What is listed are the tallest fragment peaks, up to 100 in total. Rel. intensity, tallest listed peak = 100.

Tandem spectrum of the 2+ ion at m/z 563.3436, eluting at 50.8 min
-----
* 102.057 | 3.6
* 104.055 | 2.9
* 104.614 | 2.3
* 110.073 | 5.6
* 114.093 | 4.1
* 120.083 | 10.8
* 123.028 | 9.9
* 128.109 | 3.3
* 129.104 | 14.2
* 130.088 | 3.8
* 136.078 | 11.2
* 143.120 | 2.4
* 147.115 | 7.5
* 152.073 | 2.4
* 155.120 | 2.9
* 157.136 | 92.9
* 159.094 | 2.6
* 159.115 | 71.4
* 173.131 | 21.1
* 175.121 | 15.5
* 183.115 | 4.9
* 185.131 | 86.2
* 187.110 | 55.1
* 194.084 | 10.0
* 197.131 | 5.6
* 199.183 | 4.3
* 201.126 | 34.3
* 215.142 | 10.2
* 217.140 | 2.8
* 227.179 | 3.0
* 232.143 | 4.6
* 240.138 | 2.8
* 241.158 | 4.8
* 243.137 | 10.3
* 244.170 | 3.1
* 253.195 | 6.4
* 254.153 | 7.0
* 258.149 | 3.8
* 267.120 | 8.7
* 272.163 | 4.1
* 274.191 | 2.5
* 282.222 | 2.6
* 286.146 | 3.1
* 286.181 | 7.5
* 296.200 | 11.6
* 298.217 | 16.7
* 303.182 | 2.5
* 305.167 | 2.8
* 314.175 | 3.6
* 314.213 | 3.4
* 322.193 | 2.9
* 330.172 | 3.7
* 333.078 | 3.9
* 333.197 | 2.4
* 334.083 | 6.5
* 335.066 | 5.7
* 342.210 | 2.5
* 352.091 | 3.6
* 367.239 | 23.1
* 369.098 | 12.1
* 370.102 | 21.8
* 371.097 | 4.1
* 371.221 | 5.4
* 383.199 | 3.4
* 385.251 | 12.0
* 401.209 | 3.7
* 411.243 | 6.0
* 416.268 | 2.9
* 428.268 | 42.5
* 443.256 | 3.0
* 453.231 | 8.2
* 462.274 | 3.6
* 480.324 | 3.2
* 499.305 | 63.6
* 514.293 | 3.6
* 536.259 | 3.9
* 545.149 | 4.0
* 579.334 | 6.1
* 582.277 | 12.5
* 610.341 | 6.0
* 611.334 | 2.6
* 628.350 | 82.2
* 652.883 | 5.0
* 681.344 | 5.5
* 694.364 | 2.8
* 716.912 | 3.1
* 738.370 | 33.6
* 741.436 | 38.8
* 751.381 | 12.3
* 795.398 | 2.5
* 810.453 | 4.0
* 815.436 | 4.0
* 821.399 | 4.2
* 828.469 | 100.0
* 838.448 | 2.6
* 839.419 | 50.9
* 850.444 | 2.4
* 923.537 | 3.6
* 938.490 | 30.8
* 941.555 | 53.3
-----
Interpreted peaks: [(175.121, "y1 +R"), (232.143, "y2 +G"), (428.268, "y4 +PV"), (499.305, "y5 +A"), (628.350, "y6 +E"), (741.436, "y7 +L"), (371.221, "y7++"), (828.469, "y8 +S"), (941.555, "y9 +L"), (185.131, "b2 +AI"), (298.217, "b3 +L"), (385.251, "b4 +S"), (411.243, "y4-NH3"), (610.341, "y6-H2O"), (810.453, "y8-H2O"), (923.537, "y9-H2O"), (462.274, "y9-H2O++"), (367.239, "b4-H2O"), (480.324, "b5-H2O"), (157.136, "a2"), (173.131, "int. LS-CO"), (183.115, "int. LS-H2O"), (197.131, "int. PV"), (199.183, "int. IL-CO"), (201.126, "int. LS"), (215.142, "int. LE-CO"), (227.179, "int. IL"), (243.137, "int. LE"), (254.153, "int. PVG"), (296.200, "int. ILS-H2O"), (314.175, "int. LEA"), (314.213, "int. ILS"), (330.172, "int. SLE"), (401.209, "int. SLEA"), (443.256, "int. LSLE"), (102.057, "immonium E")]
Leading candidate: AILSLEAPVGR - secure
PTMs: none | Calculated monoisotopic mass: 1124.6554 Da | Protein match: Alpha-ketoacid dehydrogenase subunit beta (pdhB, A0A1D2LSI4) | Position in protein: 281-291

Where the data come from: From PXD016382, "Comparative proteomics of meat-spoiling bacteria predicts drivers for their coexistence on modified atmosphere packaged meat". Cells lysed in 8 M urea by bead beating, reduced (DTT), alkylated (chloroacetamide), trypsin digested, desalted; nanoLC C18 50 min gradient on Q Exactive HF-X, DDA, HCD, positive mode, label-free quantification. Experimental condition: material: bacterial cells; medium: meat simulation medium; time: exponential growth phase. Digestion: trypsin. MS instrument: Q Exactive HF-X | fragmentation: HCD.